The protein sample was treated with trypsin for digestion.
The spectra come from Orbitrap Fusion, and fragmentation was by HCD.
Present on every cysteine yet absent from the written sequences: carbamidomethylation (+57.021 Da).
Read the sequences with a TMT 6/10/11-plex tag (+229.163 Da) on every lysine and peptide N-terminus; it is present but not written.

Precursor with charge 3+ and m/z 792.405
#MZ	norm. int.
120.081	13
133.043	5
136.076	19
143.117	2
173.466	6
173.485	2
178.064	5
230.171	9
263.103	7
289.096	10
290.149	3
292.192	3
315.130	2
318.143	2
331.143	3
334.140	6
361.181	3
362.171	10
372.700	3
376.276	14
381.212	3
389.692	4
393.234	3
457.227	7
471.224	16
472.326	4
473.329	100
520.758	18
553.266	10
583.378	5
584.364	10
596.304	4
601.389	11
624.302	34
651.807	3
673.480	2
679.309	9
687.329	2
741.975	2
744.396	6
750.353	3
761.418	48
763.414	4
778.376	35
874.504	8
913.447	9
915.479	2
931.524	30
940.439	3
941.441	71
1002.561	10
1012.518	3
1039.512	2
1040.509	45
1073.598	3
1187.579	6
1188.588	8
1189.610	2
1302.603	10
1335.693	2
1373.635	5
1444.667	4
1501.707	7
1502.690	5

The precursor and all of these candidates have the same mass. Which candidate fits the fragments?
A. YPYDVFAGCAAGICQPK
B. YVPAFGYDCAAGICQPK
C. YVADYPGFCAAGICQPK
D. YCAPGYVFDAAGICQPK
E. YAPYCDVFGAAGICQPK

The peptide is YCAPGYVFDAAGICQPK (D). Matched b and y fragment ions: 14 for A, 14 for B, 14 for C, 21 for D and 14 for E.

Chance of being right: 0.99
Peaks accounted for:
- 120.081: Imm-F
- 133.043: Imm-C(cam)
- 136.076: Imm-Y
- 230.171: intact tag
- 263.103: int(FD)
- 289.096: int(CQ)
- 315.130: int(DAAG)
- 318.143: int(PGY)
- 331.143: int(GIC)
- 334.140: int(FDA)
- 362.171: int(VFD)
- 372.700: y4-NH3(2+)
- 376.276: y1
- 381.212: y4(2+)
- 393.234: b1
- 473.329: y2
- 553.266: b2
- 583.378: y3-H2O
- 584.364: y3-NH3
- 596.304: a3
- 601.389: y3
- 624.302: b3
- 679.309: int(PGYVFD)
- 744.396: y4-NH3
- 761.418: y4
- 778.376: b5
- 874.504: y5
- 913.447: a6
- 931.524: y6
- 941.441: b6
- 1002.561: y7
- 1012.518: a7
- 1040.509: b7
- 1073.598: y8
- 1187.579: b8
- 1188.588: b8 isotope
- 1302.603: b9
- 1335.693: y10
- 1373.635: b10
- 1444.667: b11
- 1501.707: b12